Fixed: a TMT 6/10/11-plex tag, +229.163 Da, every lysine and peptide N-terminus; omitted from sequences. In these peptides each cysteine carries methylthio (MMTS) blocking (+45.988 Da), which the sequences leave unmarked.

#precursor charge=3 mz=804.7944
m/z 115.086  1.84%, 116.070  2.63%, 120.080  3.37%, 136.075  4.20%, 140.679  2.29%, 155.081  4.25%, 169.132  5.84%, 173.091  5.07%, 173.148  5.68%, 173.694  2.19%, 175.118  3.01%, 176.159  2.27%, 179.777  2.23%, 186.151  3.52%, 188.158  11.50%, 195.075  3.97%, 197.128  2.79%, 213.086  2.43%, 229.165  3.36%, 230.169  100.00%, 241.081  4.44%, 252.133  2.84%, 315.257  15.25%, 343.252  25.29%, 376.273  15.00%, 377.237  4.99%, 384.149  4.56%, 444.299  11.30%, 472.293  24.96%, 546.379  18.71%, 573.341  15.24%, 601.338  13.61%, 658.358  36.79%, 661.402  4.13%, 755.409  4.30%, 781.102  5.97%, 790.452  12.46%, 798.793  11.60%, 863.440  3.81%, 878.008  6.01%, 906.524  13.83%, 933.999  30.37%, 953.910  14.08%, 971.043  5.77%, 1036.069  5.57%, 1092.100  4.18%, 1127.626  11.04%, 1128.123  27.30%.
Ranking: {"LEEGPPVTTVLTREDGLK": "99%"}
Modifications: only the fixed ones
Calculated monoisotopic mass: 2411.3677 Da
Precursor mass error: -2.6 ppm
Explained intensity: 72%
Bond coverage: 9 of 17
Order taken from the database: P6-R13, G16-L17
Annotated peaks:
m/z 376.273: y1+
m/z 546.379: y3+
m/z 661.402: y4+
m/z 790.452: y5+
m/z 878.008: y14++
m/z 906.524: y15++
m/z 971.043: y16++
m/z 343.252: b1+
m/z 472.293: b2+
m/z 601.338: b3+
m/z 658.358: b4+
m/z 755.409: b5+
m/z 933.999: b15++
m/z 315.257: a1+
m/z 444.299: a2+
m/z 573.341: a3+
m/z 798.793: parent-H2O+++
m/z 155.081: int. GP
m/z 169.132: int. PV-CO
m/z 197.128: int. PV
m/z 252.133: int. GPP
m/z 230.169: whole tag

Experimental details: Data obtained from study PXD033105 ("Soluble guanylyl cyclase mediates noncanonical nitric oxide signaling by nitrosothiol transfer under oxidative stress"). The study covers Mus musculus and Rattus norvegicus. The enzyme used for digestion was trypsin. Data were collected on Q Exactive HF.